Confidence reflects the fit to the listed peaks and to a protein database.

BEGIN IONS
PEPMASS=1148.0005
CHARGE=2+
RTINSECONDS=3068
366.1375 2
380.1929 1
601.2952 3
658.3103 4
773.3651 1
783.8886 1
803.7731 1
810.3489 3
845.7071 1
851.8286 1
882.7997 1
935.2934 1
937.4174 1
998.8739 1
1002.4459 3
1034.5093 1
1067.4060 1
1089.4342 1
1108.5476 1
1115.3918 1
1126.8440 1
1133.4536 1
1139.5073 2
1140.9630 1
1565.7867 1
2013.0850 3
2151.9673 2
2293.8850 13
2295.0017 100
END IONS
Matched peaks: 601.2952 y5 | 658.3103 y6 +G | 1002.4459 y9 +DQT | 1139.5073 parent-NH3 2+ | 2295.0017 parent
Peptide candidates:
#1 LEELATDGM(ox)VMSDQTGPEEAR (0.35)
#2 LEELATDGMVM(ox)SDQTGPEEAR (0.25)
#3 other (0.40)
Positional isomers that this scan does not fully resolve.
Neutral mass: 2293.986 Da

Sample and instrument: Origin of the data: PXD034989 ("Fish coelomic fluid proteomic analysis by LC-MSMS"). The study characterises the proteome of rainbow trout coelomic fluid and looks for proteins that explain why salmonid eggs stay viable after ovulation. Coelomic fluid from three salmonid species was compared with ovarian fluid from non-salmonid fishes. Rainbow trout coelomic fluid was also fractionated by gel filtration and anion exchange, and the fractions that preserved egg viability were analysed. The protein sample was treated with trypsin for digestion. Which instrument? timsTOF Pro.